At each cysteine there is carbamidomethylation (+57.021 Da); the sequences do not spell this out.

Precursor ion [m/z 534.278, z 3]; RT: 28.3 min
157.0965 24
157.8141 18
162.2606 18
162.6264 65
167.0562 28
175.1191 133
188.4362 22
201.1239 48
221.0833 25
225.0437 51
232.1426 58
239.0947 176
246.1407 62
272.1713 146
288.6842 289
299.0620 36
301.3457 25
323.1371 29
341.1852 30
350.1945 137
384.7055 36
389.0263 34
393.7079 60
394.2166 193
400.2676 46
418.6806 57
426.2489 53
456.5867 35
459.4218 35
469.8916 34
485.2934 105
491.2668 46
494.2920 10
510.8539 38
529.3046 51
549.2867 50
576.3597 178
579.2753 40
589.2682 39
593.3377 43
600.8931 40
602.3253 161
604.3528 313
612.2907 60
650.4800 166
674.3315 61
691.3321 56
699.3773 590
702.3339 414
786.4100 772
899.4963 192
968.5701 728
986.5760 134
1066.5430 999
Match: RAPS(+79.97)PLISPSDRPK (confidence 0.99)
Mods: phosphorylation on S4
Elemental formula: C66H114N21O23P
Monoisotopic mass: 1599.8134 Da
Explained intensity: 43%
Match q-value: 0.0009
Neutral mass: 1599.812 Da
Residues the ladder does not order: R1-L6, S10-D11, R12-K14
Fragment matches: [(201.12, "internal IS"), (246.14, "b5-98^2"), (341.19, "y6-18^2"), (350.19, "y6^2"), (384.71, "y7-18^2"), (393.71, "y7^2"), (394.22, "b4-98"), (400.27, "y3"), (491.27, "b5-98"), (602.33, "y5"), (604.35, "b6-98"), (699.38, "y6"), (702.33, "b6"), (786.41, "y7"), (899.50, "y8")]

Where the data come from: Species: Carassius carassius. Sample conditions: material: brain; extract: phosphopeptides (TiO2 enrichment). The peptides come from proteins digested with trypsin. Instrument used: Q Exactive.